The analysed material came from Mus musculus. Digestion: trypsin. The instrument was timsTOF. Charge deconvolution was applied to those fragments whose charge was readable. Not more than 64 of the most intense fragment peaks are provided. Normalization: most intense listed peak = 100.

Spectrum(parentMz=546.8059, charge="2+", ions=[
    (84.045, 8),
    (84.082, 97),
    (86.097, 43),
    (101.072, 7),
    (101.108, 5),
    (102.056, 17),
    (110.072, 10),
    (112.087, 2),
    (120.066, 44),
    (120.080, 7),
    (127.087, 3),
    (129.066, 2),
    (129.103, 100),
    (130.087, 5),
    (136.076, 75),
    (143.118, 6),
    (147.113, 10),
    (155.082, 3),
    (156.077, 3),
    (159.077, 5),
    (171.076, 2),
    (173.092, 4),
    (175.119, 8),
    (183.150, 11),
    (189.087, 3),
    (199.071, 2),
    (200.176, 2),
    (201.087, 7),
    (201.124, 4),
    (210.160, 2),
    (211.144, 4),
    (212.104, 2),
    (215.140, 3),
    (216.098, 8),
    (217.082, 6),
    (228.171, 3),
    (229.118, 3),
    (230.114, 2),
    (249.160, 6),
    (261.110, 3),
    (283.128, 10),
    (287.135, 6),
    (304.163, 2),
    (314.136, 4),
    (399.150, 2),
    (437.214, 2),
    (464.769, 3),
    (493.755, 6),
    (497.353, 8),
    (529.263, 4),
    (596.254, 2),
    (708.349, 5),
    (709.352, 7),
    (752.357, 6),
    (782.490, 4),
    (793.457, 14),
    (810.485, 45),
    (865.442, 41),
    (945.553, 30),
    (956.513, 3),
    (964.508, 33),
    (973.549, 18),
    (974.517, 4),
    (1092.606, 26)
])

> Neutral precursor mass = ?
1091.597 Da, found by subtracting 1.00728 from the m/z and multiplying the difference by 2.

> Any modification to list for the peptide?
No, none.

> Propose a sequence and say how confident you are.
KVLRPSEYT - confident, 99%

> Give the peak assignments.
* 120.07 = y1
* 283.13 = y2
* 596.25 = y5
* 752.36 = y6
* 865.44 = y7
* 964.51 = y8
* 228.17 = b2
* 497.35 = b4
* 810.49 = b7
* 973.55 = b8
* 102.06 = y1-H2O
* 210.16 = b2-H2O
* 211.14 = b2-NH3
* 793.46 = b7-NH3
* 956.51 = b8-NH3
* 101.11 = a1
* 200.18 = a2
* 782.49 = a7
* 945.55 = a8
* 1092.61 = precursor
* 189.09 = internal SE-CO
* 199.07 = internal SE-H2O
* 217.08 = internal SE
* 314.14 = internal PSE
* 84.05 = immonium E-H2O
* 84.08 = immonium K-NH3
* 86.10 = immonium L/I
* 112.09 = immonium R-NH3
* 136.08 = immonium Y

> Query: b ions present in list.
b2, b4, b7 and b8.

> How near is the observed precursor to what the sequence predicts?
The mass error is -0.2 ppm, as the calculated m/z is 546.8060.

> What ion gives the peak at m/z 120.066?
m/z 120.066 is due to y1, that is, the last residue (T), charge 1+.

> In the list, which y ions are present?
y1, y2, y5, y6, y7 and y8.